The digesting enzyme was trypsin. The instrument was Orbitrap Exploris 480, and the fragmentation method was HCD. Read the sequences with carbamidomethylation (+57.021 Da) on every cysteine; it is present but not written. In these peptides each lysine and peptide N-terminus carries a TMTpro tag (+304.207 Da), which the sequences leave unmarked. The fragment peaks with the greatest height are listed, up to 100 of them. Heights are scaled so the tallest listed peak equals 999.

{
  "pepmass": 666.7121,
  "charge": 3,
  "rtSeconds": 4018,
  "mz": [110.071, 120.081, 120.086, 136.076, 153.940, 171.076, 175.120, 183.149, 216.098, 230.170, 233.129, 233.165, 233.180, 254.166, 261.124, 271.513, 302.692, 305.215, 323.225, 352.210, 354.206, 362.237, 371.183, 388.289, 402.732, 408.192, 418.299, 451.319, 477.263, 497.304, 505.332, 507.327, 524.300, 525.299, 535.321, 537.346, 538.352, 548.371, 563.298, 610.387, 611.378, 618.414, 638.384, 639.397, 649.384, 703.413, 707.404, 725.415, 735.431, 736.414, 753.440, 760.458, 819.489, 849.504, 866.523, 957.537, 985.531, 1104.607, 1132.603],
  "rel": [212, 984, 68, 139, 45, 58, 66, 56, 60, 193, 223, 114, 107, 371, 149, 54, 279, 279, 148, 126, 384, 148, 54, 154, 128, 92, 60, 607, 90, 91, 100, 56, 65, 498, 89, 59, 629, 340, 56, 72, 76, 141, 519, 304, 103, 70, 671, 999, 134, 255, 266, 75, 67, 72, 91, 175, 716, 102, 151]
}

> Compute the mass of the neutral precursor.
Result 1997.114 Da; calc: (m/z − 1.00728) × 3.

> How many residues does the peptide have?
Its length is 12 residues.

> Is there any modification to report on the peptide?
No modifications to list.

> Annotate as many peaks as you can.
451.319,y1 +K
538.352,y2 +S
639.397,y3 +T
753.440,y4 +N
866.523,y5 +I
362.237,b1 +G
525.299,b2 +Y
638.384,b3 +I
725.415,b4 +S
985.531,b6 +PY
1132.603,b7 +F
735.431,y4-H2O
736.414,y4-NH3
849.504,y5-NH3
707.404,b4-H2O
497.304,a2
610.387,a3
957.537,a6
1104.607,a7
216.098,int NT
233.129,int PY-CO
261.124,int PY
408.192,int PYF
120.081,immonium F
136.076,immonium Y
305.215,intact tag

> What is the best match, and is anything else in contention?
GYISPYFINTSK [0.99]

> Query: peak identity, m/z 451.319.
The peak at m/z 451.319 is the ion y1, which here means the last residue (K), charge 1+.

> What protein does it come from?
60 kDa heat shock protein, mitochondrial (HSPD1, P10809), residues 222 to 233.

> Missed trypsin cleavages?
Count: 0.